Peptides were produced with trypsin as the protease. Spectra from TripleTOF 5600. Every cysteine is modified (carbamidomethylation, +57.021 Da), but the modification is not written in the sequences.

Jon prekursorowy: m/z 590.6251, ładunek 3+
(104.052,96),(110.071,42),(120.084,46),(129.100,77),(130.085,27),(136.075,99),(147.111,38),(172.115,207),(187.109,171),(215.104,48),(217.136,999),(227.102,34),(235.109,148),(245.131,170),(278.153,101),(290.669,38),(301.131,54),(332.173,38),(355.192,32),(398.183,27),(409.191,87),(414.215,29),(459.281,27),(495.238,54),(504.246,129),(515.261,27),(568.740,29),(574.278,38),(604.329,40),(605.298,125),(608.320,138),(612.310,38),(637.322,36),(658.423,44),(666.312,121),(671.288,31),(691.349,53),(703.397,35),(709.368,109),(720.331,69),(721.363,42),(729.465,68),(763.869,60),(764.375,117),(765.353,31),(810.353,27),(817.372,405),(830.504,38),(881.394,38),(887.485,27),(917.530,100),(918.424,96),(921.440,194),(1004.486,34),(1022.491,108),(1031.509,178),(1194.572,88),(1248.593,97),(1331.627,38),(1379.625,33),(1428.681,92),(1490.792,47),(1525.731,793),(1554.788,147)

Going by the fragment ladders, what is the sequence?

At charge 3+, a precursor m/z of 590.6251 gives a neutral mass of 1768.853 Da.

y ions, from the C-terminus, starting at water plus a proton (19.018):
y1 147.111: +128.093 = K
y2 278.153: +131.042 = M
y4 504.246: +226.093 = maybe E + P; order not shown
y5 605.298: +101.052 = T
y6 720.331: +115.033 = D
y7 817.372: +97.041 = P
y8 918.424: +101.052 = T
y9 1031.509: +113.085 = L/I
y10 1194.572: +163.063 = Y
y11 1331.627: +137.055 = H
y12 1428.681: +97.054 = P
y13 1525.731: +97.050 = P
Beyond the last y ion, up to the whole peptide (MH+): 244.13 = maybe F + P, or L/I + M; order not shown

The steps fix (244.13 Da)PPHYLTPDT(226.093 Da)MK, where a mass stands for residues that they leave open. L stands for leucine or isoleucine, which have the same mass.

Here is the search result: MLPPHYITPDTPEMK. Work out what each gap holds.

Gap 244.13 -> ML (244.125)
Gap 226.093 -> PE (226.095)
Its calculated mass is 1768.853 Da, and the precursor gives 1768.853.

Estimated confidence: very strong, 99%
Peak identities: 104.052 [immonium M], 110.071 [immonium H], 130.085 [y1-NH3], 136.075 [immonium Y], 147.111 [y1], 217.136 [a2], 227.102 [internal PE], 245.131 [b2], 278.153 [y2], 301.131 [internal HY], 332.173 [internal PPH], 398.183 [internal PHY], 409.191 [y7²⁺], 414.215 [internal HYI], 495.238 [internal PPHY], 504.246 [y4], 515.261 [internal HYIT], 574.278 [b10-H2O²⁺], 605.298 [y5], 608.320 [internal PPHYI], 612.310 [internal PHYIT], 666.312 [y11²⁺], 709.368 [internal PPHYIT], 720.331 [y6], 817.372 [y7], 918.424 [y8], 1031.509 [y9], 1194.572 [y10], 1248.593 [b11-H2O], 1331.627 [y11], 1428.681 [y12], 1525.731 [y13]